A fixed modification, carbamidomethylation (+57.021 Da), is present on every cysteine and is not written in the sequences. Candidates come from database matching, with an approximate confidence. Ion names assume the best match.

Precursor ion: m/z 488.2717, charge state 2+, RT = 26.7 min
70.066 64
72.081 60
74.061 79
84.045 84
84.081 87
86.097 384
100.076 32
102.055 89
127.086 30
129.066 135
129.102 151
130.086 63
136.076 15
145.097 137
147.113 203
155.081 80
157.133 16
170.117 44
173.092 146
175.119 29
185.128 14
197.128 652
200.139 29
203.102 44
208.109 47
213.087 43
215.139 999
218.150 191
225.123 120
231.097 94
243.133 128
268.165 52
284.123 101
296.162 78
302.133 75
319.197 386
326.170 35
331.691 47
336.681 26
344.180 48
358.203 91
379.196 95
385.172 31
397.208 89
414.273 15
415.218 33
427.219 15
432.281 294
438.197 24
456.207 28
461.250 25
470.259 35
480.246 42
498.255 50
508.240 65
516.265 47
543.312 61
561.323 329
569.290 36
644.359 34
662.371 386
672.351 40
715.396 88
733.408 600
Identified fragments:
ion	m/z
immonium T	74.061
immonium E-H2O	84.045
immonium K-NH3	84.081
immonium L/I	86.097
a1	102.055
y1-H2O	129.102
y1-NH3	130.086
AT-CO internal	145.097
y1	147.113
AT-H2O internal	155.081
IA-CO internal	157.133
AT internal	173.092
IA internal	185.128
y2-H2O	200.139
TE-CO internal	203.102
TE-H2O internal	213.087
a2	215.139
y2	218.150
b2-H2O	225.123
TE internal	231.097
b2	243.133
ATE-H2O internal	284.123
b3-H2O	296.162
ATE internal	302.133
y3	319.197
TEI-H2O internal	326.170
y6^2+	331.691
TEI internal	344.180
y7-H2O^2+	358.203
b4-H2O	397.208
y4-H2O	414.273
b4	415.218
y4	432.281
y5-H2O	543.312
y5	561.323
y6-H2O	644.359
y6	662.371
y7-H2O	715.396
y7	733.408
Potential peptides: {"EIATEITAK": "secure"}
Modifications: none
Theoretical neutral mass: 974.5284 Da
Error: +0.4 ppm
Measured neutral mass: 974.529 Da

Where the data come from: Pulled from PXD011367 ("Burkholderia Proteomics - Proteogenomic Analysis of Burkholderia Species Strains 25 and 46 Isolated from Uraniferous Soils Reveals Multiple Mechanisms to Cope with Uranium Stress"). Origin (species): Burkholderia sp. H5.7(2011). Cleavage enzyme: trypsin. Instrument = Q Exactive.